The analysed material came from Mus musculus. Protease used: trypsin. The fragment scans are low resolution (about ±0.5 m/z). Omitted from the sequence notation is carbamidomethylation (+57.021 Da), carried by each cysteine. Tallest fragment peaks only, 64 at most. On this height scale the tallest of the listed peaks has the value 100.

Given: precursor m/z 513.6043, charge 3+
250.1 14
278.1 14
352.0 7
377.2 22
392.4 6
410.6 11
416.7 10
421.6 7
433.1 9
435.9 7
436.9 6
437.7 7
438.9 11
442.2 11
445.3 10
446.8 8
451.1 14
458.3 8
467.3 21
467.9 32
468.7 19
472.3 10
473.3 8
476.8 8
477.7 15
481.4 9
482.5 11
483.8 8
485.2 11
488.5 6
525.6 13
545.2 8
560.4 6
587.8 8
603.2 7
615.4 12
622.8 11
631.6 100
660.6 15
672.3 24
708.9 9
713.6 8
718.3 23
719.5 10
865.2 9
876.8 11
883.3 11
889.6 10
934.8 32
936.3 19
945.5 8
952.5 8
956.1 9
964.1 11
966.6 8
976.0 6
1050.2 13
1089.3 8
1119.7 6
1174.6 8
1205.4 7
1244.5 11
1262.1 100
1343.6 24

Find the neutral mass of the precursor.
1537.791 Da, found by subtracting 1.00728 from the m/z and multiplying the difference by 3.

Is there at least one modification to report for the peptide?
No.

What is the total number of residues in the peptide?
Number of residues: 13.

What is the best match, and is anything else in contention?
- NYSKLLCGLLSDR, firm, 99%

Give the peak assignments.
377.2: y3; 603.2: y5; 660.6: y6; 410.6: y7^2; 467.3: y8^2; 1174.6: y10; 587.8: y10^2; 392.4: y10^3; 631.6: y11^2; 278.1: b2; 936.3: b8; 525.6: b9^2; 472.3: y4-18; 458.3: y8-18^2; 250.1: a2

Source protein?
Macrophage migration inhibitory factor (Mif, P34884), residues 75 to 87.

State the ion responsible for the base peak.
The ion y11^2 accounts for m/z 631.6: the last 11 residues (SKLLCGLLSDR), charge 2+.